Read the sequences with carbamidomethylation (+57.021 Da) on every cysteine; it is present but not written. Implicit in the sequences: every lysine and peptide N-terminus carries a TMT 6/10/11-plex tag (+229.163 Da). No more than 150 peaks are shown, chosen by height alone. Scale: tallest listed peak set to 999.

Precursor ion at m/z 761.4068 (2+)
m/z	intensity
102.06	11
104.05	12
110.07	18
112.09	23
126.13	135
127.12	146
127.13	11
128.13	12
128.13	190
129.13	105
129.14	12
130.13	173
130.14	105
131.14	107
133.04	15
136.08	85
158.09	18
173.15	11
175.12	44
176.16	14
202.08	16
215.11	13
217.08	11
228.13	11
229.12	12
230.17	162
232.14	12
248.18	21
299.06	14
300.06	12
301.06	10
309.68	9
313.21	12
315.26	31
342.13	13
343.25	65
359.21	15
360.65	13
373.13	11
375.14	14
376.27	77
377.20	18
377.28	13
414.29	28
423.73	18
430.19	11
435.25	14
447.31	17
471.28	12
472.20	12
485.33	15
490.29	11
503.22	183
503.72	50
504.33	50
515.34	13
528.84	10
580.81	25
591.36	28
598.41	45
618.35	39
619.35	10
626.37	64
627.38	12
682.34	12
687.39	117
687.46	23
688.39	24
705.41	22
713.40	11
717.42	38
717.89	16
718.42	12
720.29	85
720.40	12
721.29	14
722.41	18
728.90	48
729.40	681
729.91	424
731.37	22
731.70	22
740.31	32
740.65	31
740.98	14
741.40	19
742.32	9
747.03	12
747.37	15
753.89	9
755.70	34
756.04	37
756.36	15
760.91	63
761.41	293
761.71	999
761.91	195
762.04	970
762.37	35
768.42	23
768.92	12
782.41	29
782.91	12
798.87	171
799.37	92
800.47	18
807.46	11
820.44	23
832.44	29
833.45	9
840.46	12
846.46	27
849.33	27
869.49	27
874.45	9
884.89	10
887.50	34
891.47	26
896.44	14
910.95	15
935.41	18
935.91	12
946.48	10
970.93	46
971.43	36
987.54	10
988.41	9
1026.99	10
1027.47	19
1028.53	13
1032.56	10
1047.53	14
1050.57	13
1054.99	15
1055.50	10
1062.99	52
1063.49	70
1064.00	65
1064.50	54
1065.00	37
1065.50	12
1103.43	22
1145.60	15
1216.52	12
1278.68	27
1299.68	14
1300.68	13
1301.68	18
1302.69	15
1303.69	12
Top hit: M(+15.99)SAFVDSYK (prob. 0.90)
PTMs: oxidation on M1
Measured neutral mass: 1520.799 Da
Order taken from the database: S2-A3, S7-Y8
Marked peaks:
ion	m/z
imm(M)	104.05
reporter	126.13
reporter	127.12
reporter	127.13
reporter	128.13
reporter	128.13
reporter	129.13
reporter	129.14
reporter	130.13
reporter	130.14
reporter	131.14
imm(Y)	136.08
tag ion	230.17
y1+	376.27
b1+	377.20
y1+ M+1	377.28
b3-CH4SO+	471.28
b4-CH4SO+	618.35
b4-CH4SO+ M+1	619.35
y3+	626.37
y3+ M+1	627.38
b4+	682.34
b5-CH4SO+	717.42
b5-CH4SO+ M+1	718.42
prec-CH4SO++	729.40
prec-CH4SO++ M+1	729.91
y4+	741.40
prec++	761.41
prec++ M+1	761.91
b6-CH4SO+	832.44
b6-CH4SO+ M+1	833.45
y5+	840.46
b6+	896.44
y6+	987.54
y8+	1145.60
Probably co-isolated: LATGDLSYIDREPCACGR (3+, m/z 761.71): y1+ 175.12, y2+ 232.14, b2+ 414.29, b3+ 515.34, b5+ 687.39, y6+ 720.29, b6+ 800.47, y7+ 849.33, b7+ 887.50, b8+ 1050.57, b10+ 1278.68

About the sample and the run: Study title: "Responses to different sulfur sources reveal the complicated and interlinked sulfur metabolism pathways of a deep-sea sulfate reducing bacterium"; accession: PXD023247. The sample was taken from Oceanidesulfovibrio marinus. The proteins underwent trypsin digestion. Instrument: Q Exactive Plus (fragmentation by HCD).